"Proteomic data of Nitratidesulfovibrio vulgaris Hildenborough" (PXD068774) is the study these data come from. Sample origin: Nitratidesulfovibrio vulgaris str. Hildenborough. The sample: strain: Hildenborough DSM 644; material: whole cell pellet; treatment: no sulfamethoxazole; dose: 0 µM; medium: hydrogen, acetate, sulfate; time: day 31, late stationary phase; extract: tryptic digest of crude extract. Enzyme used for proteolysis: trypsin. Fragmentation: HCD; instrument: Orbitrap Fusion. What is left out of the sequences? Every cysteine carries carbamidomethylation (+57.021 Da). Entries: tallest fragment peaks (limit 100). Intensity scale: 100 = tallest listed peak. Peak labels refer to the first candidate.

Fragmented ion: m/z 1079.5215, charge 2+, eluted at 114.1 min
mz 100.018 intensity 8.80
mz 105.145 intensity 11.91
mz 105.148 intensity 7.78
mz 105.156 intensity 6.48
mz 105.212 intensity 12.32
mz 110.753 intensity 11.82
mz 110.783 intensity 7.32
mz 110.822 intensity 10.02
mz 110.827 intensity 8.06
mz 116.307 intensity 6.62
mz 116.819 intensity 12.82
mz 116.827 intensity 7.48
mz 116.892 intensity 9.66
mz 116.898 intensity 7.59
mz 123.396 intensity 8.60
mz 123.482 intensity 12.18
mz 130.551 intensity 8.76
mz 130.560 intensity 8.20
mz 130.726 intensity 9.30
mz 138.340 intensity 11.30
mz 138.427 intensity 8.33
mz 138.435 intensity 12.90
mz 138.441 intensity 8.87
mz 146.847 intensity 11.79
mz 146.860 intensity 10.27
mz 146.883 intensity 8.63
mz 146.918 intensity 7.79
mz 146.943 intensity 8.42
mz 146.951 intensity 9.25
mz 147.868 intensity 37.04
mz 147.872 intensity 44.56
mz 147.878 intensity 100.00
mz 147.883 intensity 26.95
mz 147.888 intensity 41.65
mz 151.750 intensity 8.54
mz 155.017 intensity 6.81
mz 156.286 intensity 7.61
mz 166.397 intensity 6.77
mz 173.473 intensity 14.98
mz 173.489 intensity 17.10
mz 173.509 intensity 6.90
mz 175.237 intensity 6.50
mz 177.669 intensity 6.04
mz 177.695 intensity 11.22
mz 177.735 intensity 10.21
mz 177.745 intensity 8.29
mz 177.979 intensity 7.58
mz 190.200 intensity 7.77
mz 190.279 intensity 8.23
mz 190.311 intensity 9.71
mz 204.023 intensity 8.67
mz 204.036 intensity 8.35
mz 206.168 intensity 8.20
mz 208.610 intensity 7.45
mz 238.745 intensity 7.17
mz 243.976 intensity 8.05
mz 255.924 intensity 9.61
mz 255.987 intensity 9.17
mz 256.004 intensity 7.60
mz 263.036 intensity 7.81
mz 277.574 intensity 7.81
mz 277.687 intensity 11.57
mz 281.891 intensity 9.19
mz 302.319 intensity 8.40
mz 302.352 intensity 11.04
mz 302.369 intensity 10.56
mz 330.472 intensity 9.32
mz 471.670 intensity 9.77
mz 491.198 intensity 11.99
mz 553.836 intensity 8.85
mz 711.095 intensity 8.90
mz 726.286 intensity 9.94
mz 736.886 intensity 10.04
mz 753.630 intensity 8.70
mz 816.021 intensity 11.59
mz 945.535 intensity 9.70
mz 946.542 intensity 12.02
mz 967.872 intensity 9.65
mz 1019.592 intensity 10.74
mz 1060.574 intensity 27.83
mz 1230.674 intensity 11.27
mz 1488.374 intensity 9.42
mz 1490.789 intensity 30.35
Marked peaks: 945.54 y(9)+ | 1060.57 y(10)+ | 1230.67 y(12)+ | 1490.79 y(14)+ | 736.89 y(14)-H2O++
Possible sequences:
- CSLFCPYGIDTAEITAIAR [tentative]
Measured neutral mass: 2157.028 Da